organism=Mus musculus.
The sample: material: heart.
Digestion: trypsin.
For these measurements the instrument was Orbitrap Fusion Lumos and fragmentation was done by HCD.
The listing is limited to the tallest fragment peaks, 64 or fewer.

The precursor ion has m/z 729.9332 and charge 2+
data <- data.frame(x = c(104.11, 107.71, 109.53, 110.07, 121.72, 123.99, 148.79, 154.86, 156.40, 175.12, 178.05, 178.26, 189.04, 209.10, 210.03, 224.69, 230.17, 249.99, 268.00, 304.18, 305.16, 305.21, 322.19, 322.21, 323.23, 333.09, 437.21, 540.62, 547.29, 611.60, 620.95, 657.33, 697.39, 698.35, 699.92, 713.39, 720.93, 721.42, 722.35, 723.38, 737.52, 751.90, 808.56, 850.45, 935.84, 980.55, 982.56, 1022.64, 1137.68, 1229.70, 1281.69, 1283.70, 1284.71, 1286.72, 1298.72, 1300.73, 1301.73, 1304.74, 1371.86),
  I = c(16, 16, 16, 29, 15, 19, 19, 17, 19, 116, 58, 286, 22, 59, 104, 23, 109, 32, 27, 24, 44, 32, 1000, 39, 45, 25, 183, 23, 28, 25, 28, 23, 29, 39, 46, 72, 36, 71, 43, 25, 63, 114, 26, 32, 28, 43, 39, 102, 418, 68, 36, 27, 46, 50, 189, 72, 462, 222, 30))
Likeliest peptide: (tmtpro)-K(tmtpro)AVDDFR 0.95
Monoisotopic mass: 1457.8488 Da
Mass error: +2.1 ppm
Matched intensity: 44%
Bond coverage: 5 of 6
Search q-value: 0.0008
Protein: V-type proton ATPase subunit C 1 (Atp6v1c1, Q9Z1G3)
Observed mass: 1457.852 Da
Interpreted peaks:
- 175.12: y1
- 304.18: y2-H2O
- 305.16: y2-NH3
- 305.21: intact tag
- 322.19: y2
- 437.21: y3
- 720.93: precursor-H2O++
- 721.42: precursor-NH3++
- 722.35: y6
- 737.52: b1
- 808.56: b2
- 1022.64: b4
- 1137.68: b5